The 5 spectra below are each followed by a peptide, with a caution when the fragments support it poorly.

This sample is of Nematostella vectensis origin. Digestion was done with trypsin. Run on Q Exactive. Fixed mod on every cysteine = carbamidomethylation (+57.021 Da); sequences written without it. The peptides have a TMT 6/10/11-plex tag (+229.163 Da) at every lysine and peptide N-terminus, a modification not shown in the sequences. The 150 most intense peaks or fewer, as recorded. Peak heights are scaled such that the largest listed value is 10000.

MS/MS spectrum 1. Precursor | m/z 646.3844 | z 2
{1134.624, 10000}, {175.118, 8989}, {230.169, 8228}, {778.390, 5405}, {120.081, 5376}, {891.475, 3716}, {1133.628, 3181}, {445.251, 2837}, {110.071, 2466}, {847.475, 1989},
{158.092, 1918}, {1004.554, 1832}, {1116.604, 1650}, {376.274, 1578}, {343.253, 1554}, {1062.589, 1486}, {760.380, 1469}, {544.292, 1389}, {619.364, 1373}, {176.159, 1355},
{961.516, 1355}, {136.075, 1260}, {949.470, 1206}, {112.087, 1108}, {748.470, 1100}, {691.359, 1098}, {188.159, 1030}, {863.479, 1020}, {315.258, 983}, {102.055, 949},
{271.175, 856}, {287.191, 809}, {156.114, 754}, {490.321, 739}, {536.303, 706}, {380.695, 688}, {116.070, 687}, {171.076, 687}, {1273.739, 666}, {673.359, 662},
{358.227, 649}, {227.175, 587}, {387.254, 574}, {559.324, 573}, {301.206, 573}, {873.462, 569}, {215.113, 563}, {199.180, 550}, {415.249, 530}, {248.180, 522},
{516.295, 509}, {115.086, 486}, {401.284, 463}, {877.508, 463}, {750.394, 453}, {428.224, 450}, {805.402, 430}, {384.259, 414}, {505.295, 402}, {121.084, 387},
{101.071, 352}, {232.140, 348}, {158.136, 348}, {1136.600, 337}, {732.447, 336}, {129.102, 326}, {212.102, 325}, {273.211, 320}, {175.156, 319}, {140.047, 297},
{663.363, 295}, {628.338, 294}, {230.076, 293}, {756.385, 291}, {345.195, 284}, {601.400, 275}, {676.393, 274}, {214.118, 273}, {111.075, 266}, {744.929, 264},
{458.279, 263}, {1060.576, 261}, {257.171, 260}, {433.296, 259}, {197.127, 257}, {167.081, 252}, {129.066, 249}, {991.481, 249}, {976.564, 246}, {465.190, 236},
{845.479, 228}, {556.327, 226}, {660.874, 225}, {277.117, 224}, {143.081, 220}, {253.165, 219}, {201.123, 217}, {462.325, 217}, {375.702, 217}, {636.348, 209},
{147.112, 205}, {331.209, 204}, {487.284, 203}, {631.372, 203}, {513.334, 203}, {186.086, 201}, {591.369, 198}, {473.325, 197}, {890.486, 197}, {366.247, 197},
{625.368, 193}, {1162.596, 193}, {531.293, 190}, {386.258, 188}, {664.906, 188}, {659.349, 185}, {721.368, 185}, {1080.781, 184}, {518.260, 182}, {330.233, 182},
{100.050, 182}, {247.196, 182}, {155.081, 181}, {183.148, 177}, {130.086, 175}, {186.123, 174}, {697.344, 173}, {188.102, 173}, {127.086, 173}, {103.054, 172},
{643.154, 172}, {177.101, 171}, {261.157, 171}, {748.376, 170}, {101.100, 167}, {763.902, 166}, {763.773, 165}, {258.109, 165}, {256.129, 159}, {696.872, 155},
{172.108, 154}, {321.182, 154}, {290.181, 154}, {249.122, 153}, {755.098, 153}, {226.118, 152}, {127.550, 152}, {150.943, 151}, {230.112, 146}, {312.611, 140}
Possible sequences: {"GQEFSIILR": "95%"}
Chemical formula: C56[13C]4H99N14[15N]O16
Monoisotopic mass: 1290.7499 Da
Matched intensity: 44%
Organism: Nematostella vectensis
What each peak is:
imm(Q) 101.071
imm(E) 102.055
imm(R-NH3) 112.087
imm(F) 120.081
imm(F) 13C 121.084
y1-NH3 158.092
y1 175.118
intact tag 230.169
y2-NH3 271.175
b1 287.191
y5++ 301.206
y3-NH3 384.259
a2 387.254
y3 401.284
b2 415.249
a3 516.295
b3 544.292
y5 601.400
a4 663.363
b4 691.359
y6 748.470
a5 750.394
b5-H2O 760.380
b5 778.390
a6 863.479
b6-H2O 873.462
y7 877.508
b6 891.475
a7 976.564
b7 1004.554

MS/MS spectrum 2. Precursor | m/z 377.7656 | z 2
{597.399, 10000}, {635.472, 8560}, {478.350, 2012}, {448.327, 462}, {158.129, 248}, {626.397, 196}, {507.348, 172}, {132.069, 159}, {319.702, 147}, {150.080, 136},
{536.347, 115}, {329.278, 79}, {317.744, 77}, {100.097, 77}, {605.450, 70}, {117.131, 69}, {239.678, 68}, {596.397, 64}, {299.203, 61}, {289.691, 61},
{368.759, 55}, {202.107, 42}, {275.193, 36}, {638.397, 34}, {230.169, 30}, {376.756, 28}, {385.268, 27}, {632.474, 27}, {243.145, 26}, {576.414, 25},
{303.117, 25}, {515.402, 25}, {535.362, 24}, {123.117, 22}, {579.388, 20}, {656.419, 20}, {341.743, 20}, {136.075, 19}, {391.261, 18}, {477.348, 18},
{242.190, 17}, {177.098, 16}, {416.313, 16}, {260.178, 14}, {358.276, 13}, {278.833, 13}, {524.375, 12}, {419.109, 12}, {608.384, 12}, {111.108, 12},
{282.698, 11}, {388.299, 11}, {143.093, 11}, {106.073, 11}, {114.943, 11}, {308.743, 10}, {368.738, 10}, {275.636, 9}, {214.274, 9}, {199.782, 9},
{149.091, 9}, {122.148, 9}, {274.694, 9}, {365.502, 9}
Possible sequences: unassigned

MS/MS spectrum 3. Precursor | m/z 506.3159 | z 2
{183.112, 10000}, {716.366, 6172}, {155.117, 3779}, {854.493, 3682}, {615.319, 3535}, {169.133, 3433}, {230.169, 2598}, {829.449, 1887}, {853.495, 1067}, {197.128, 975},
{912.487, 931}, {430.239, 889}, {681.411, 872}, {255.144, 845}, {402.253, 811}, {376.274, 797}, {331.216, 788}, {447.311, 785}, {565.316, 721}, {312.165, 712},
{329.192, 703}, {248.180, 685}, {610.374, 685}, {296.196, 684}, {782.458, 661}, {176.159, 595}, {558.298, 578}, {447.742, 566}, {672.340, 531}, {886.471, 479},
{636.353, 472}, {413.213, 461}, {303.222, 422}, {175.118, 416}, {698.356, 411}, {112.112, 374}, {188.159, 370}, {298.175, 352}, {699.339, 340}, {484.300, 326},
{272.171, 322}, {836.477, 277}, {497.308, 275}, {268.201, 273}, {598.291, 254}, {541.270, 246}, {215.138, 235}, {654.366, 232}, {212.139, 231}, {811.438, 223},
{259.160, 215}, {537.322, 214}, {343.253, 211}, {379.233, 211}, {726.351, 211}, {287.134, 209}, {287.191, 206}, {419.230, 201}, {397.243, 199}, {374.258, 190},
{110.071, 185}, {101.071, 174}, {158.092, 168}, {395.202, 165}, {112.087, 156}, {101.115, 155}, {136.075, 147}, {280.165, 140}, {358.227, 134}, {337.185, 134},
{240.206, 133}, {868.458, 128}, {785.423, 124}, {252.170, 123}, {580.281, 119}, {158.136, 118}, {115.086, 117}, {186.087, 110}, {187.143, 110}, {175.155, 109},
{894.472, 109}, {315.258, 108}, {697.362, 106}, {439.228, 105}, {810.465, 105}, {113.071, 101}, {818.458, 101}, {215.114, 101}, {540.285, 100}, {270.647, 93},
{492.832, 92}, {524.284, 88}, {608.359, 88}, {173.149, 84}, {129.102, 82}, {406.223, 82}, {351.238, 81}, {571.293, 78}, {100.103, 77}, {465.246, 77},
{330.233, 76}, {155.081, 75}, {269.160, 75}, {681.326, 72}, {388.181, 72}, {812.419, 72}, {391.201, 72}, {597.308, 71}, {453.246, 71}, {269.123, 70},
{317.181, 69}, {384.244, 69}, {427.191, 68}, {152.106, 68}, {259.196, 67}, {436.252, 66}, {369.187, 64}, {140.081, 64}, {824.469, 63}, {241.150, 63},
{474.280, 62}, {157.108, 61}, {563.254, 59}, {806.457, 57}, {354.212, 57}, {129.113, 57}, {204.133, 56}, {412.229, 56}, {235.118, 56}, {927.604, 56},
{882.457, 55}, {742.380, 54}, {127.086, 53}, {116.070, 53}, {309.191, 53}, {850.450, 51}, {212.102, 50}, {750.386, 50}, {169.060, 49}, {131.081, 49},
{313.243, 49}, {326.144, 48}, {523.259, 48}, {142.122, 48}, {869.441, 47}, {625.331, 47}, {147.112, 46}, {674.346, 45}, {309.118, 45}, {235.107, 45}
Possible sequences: no reliable match

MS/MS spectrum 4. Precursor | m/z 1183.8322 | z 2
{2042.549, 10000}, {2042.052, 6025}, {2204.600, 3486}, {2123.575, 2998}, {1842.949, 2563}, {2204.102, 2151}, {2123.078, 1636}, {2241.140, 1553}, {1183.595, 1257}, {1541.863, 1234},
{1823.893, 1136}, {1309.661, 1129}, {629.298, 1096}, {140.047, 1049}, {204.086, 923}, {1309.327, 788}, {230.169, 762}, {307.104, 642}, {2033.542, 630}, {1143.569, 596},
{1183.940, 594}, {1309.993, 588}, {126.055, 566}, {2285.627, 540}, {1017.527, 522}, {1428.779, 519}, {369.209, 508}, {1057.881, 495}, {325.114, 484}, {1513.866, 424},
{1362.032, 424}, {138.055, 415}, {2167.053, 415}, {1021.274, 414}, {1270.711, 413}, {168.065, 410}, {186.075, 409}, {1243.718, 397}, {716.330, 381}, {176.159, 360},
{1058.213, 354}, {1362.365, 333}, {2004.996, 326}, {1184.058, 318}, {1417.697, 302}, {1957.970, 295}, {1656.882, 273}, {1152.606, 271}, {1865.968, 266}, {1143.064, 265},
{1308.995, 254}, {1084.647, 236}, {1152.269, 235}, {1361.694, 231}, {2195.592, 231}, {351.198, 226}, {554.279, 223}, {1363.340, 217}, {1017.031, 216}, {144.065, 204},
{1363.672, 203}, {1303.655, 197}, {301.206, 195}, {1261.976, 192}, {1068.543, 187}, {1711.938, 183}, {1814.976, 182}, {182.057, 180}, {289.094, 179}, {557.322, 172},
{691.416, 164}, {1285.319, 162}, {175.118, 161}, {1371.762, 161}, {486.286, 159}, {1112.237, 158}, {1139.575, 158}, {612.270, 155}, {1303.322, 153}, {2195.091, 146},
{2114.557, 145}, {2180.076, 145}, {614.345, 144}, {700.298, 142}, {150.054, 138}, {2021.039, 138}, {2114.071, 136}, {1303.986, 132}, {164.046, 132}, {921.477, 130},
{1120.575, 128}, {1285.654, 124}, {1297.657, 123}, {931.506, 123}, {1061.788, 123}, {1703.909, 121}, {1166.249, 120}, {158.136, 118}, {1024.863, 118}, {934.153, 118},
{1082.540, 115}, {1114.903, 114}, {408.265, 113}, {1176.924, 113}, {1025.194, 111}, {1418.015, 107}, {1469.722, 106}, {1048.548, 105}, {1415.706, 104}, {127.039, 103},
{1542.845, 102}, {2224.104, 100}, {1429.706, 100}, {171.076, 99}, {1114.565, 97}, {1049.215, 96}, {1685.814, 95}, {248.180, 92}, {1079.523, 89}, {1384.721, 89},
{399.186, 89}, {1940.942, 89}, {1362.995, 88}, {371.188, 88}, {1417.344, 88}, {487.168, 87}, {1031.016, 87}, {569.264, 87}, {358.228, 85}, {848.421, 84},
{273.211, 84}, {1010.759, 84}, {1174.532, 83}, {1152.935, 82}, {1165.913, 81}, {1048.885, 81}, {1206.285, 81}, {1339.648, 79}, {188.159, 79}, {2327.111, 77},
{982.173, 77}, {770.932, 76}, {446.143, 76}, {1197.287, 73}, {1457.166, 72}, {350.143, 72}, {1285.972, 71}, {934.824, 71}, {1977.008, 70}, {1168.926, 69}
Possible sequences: unidentified

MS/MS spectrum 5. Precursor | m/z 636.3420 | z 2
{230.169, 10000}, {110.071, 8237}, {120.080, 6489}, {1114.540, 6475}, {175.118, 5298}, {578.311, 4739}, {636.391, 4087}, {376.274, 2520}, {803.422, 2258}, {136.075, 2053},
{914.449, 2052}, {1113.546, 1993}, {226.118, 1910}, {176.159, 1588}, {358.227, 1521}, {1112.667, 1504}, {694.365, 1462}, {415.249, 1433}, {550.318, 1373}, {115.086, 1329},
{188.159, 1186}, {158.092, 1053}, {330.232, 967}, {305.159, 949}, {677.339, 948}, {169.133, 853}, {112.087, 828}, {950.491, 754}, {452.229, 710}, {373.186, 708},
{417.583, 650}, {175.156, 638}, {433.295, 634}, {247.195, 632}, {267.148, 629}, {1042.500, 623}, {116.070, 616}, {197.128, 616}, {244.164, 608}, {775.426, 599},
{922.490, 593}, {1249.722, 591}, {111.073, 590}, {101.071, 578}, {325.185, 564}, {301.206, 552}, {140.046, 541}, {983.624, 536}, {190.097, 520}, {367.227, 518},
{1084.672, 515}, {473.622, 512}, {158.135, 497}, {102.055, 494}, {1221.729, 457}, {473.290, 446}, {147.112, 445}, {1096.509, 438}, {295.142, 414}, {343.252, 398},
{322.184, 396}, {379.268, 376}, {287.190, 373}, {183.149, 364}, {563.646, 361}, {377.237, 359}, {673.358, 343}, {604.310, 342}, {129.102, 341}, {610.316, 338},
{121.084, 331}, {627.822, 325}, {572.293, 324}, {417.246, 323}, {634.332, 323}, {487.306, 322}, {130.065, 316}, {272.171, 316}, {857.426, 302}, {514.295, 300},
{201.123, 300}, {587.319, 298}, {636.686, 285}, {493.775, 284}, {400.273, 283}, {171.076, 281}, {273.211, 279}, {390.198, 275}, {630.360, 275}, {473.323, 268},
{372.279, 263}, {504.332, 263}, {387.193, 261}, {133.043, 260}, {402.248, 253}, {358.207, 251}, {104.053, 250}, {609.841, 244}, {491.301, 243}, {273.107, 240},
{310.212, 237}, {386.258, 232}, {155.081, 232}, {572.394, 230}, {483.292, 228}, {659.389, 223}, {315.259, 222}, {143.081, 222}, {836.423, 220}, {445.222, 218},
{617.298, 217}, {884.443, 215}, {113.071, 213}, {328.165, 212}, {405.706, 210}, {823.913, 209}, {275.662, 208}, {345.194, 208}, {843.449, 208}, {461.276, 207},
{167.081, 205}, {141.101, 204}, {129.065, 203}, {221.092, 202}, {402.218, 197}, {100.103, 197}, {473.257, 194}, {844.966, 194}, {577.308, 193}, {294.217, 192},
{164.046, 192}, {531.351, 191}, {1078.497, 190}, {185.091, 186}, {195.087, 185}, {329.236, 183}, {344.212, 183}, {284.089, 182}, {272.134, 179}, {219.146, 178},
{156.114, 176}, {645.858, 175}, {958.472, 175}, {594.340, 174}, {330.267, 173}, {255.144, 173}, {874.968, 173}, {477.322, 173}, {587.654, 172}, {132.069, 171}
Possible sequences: {"QGYPQFFR": "85%", "something else": "15%"}
Chemical formula: C58[13C]4H87N14[15N]O14
Monoisotopic mass: 1270.6661 Da
Matched intensity: 42%
Organism: Nematostella vectensis
What each peak is:
imm(Q) 101.071
imm(R-NH3) 112.087
imm(F) 120.080
imm(F) 13C 121.084
imm(Y) 136.075
y1-NH3 158.092
y1 175.118
intact tag 230.169
y2-NH3 305.159
y2 322.184
a1 330.232
b1 358.227
internal PQF 373.186
b2 415.249
y3-NH3 452.229
a3 550.318
b3 578.311
parent-NH3++ 627.822
y5-NH3 677.339
y5 694.365
a5 775.426
b5 803.422
y6 857.426
y7 914.449
a6 922.490
b6 950.491